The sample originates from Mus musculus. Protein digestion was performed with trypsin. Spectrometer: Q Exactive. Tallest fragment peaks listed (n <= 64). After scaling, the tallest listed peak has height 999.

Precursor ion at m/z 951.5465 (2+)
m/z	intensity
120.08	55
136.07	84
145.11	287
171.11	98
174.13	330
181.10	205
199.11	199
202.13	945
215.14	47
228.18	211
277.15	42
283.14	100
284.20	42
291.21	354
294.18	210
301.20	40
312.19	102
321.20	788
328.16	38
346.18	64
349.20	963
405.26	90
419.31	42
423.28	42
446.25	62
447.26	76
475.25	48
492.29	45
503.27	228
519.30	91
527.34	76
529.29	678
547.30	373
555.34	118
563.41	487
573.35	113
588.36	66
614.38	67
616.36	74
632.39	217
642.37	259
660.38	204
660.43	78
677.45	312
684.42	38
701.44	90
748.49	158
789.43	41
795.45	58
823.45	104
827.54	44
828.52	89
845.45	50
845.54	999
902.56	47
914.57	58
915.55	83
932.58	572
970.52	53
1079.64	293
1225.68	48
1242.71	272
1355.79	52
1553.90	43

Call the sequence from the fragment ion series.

Neutral mass 1901.078 Da (precursor m/z 951.5465, 2+).

Starting from water plus a proton (19.018), the y series reads from the C-terminus:
y1 291.21: +272.19 = K(+144.10)
y2 563.41: +272.20 = K(+144.10)
y3 677.45: +114.04 = N
y4 748.49: +71.04 = A
y5 845.54: +97.05 = P
y6 932.58: +87.04 = S
y7 1079.64: +147.06 = F
y8 1242.71: +163.07 = Y
y9 1355.79: +113.08 = L/I
y11 1553.90: +198.11 = possibly P + T (order not shown)
Going from the last y ion to the whole peptide (MH+): 348.19 = possibly F + G, after taking off the terminal +144.10 (order not shown)

b ions read from the N-terminal end; the starting point is a proton (1.007):
b1 202.13: +201.12 = G with the terminal +144.10
b2 349.20: +147.07 = F
b3 446.25: +97.05 = P
b4 547.30: +101.05 = T
b5 660.38: +113.08 = L/I
b6 823.45: +163.07 = Y
b7 970.52: +147.07 = F

The peptide that matches is (+144.10)-GFPTIYFSPANK(+144.10)K(+144.10), with a calculated mass of 1901.078 Da. These steps cannot tell L from I.

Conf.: near certain
Annotated peaks: 845.54 is y5 | 349.20 is b2 | 202.13 is b1 | 321.20 is a2 | 529.29 is b4-H2O | 932.58 is y6 | 563.41 is y2 | 547.30 is b4 | 291.21 is y1 | 174.13 is a1 | 677.45 is y3 | 1079.64 is y7 | 145.11 is cleaved tag | 1242.71 is y8 | 642.37 is b5-H2O | 632.39 is a5 | 294.18 is int PTI-H2O | 181.10 is int PT-H2O | 660.38 is b5 | 199.11 is int PT | 748.49 is y4 | 555.34 is int PANK(+144.10) | 823.45 is b6 | 312.19 is int PTI | 283.14 is int PAN | 171.11 is int PT-CO | 519.30 is a4 | 828.52 is y5-NH3 | 136.07 is imm. Y | 915.55 is y6-NH3 | 660.43 is y3-NH3 | 346.18 is int FPT | 446.25 is b3 | 914.57 is y6-H2O | 795.45 is a6 | 120.08 is imm. F | 970.52 is b7 | 1355.79 is y9 | 1225.68 is y8-NH3 | 475.25 is int PTIY | 215.14 is int TI | 1553.90 is y11 | 277.15 is int IY | 328.16 is int FPT-H2O